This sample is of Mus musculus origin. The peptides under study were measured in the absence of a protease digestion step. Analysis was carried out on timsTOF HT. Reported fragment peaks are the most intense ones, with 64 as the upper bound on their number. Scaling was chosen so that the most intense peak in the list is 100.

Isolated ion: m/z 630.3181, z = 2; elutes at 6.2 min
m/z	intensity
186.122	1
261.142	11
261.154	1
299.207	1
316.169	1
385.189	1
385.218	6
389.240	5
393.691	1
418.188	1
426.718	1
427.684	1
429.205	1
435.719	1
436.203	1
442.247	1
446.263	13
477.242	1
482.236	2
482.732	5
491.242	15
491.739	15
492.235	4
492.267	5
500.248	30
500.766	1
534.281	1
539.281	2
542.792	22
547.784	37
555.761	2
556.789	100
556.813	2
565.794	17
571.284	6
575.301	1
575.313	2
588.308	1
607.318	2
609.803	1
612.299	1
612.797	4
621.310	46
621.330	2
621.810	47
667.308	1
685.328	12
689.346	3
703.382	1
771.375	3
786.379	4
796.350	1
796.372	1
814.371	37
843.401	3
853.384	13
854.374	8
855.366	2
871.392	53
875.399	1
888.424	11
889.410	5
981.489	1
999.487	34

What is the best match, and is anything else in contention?
EVRGENEGKLE [firm, 99%]

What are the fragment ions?
186.122 [int GK] | 261.142 [y2] | 299.207 [int GKL] | 385.218 [b3] | 389.240 [y3] | 427.684 [b8-NH3++] | 429.205 [y8-H2O++] | 436.203 [b8++] | 442.247 [b4] | 446.263 [y4] | 491.242 [b9-H2O++] | 491.739 [b9-NH3++] | 500.248 [b9++] | 547.784 [b10-H2O++] | 556.789 [b10++] | 565.794 [y10++] | 571.284 [b5] | 575.301 [y5] | 621.310 [prec-H2O++] | 621.810 [prec-NH3++] | 667.308 [b6-H2O] | 685.328 [b6] | 689.346 [y6] | 786.379 [a7] | 796.350 [b7-H2O] | 814.371 [b7] | 843.401 [a8] | 853.384 [b8-H2O] | 854.374 [b8-NH3] | 871.392 [b8] | 875.399 [y8] | 981.489 [b9-H2O] | 999.487 [b9]